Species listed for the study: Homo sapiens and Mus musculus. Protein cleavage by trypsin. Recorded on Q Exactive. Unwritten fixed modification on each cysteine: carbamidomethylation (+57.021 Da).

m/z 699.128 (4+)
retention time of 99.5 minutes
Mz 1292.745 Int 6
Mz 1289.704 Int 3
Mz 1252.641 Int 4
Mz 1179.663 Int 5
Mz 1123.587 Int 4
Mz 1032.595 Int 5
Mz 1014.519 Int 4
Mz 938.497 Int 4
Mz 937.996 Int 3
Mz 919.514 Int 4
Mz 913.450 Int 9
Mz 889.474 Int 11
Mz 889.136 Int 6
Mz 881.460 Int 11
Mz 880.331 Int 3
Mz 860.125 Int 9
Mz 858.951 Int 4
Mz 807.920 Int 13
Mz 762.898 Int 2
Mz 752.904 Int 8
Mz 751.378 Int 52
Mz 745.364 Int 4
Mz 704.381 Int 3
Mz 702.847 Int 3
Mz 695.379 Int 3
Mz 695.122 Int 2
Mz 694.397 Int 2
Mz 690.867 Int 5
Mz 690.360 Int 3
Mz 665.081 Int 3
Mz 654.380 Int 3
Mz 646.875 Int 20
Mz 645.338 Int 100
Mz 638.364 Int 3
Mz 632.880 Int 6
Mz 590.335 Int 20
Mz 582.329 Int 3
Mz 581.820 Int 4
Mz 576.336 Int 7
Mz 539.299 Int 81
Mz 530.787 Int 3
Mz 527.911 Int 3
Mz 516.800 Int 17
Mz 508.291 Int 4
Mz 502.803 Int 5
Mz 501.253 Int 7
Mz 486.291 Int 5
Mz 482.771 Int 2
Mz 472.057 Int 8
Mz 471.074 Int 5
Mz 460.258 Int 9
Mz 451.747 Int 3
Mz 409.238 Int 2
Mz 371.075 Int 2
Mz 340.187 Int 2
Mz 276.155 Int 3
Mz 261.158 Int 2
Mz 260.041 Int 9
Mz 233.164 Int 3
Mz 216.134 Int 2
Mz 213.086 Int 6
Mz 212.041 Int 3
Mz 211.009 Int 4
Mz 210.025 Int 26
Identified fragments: 582.329 (y6+); 539.299 (y11++); 645.338 (y13++ +PD); 702.847 (y14++ +D); 751.378 (y15++ +P); 501.253 (y15+++); 807.920 (y16++ +L); 881.460 (y17++ +F); 937.996 (y18++ +L); 860.125 (y25+++); 889.136 (y26+++ +S); 216.134 (b2+ +KS); 694.397 (b7+); 919.514 (b9+ +PQ); 460.258 (b9++); 1032.595 (b10+ +L); 516.800 (b10++); 1179.663 (b11+ +F); 590.335 (b11++); 1292.745 (b12+ +L); 646.875 (b12++); 858.951 (b16++); 530.787 (y11-NH3++); 451.747 (b9-NH3++); 508.291 (b10-NH3++); 581.820 (b11-NH3++); 638.364 (b12-NH3++); 213.086 (int(PD)); 233.164 (int(LF-CO)); 261.158 (int(LF)); 889.474 (y26+++ M+1); 938.497 (y18++ M+1)
Shortlist:
#1 KSPRPAGPQLFLPDPDPQRGGPGPGVR (0.90)
Chemical formula: C124H197N39O35
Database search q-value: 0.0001
Protein: Protein PAXX (PAXX, Q9BUH6)
Position in protein: 151-177
Precursor neutral mass: 2792.483 Da
Stretches of unproven order: P3-G7, P8-Q9, P15-D16, P17-G21, P22-R27